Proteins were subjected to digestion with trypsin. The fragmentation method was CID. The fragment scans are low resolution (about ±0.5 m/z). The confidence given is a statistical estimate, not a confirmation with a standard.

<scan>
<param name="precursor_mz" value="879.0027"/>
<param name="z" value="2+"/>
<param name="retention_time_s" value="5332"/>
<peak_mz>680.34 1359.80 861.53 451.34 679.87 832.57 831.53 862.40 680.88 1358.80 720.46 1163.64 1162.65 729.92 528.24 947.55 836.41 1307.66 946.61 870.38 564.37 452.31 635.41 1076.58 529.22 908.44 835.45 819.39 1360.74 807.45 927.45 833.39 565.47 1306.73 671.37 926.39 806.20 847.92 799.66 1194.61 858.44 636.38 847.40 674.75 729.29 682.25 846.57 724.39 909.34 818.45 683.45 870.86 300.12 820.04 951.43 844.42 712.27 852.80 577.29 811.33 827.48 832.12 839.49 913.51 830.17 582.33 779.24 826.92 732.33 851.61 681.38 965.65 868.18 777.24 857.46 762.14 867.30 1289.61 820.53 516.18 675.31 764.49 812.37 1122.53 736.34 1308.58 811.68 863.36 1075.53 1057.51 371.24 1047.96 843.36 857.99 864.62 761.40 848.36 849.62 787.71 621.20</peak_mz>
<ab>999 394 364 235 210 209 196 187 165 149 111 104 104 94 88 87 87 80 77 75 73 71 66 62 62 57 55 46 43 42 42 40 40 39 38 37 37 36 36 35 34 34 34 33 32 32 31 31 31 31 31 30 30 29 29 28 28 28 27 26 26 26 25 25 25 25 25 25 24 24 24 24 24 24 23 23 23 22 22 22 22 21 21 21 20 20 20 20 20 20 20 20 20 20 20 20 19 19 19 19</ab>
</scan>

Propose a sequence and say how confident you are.
EGLVPVSEDPVAIK(tmtpro)
How sure: 0.99
Alternative assignments: n/a

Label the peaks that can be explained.
y(10)++ (680.34), y(1)+ (451.34), y(5)+ (831.53), y(10)+ (1358.80), y(11)-H2O++ (720.46), y(8)+ (1162.65), y(11)++ (729.92), y(6)+ (946.61), y(2)+ (564.37), y(1)+ 13C (452.31), y(3)+ (635.41), b(9)-H2O+ (908.44), b(13)+ (1306.73), b(9)+ (926.39), y(3)+ 13C (636.38), b(9)-H2O+ 13C (909.34), b(3)+ (300.12), b(6)-H2O+ (577.29), b(8)+ (811.33), b(11)+ (1122.53), y(7)+ (1075.53), a(4)+ (371.24)

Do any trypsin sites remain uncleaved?
No.

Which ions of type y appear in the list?
y1, y2, y3, y5, y6, y7, y8, y10 and y11.

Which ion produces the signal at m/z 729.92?
mz=729.92; ion=y(11)++; description=the last 11 residues (VPVSEDPVAIK), charge 2+

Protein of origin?
Ubiquitin carboxyl-terminal hydrolase 10 (USP10, Q14694), residues 382 to 395.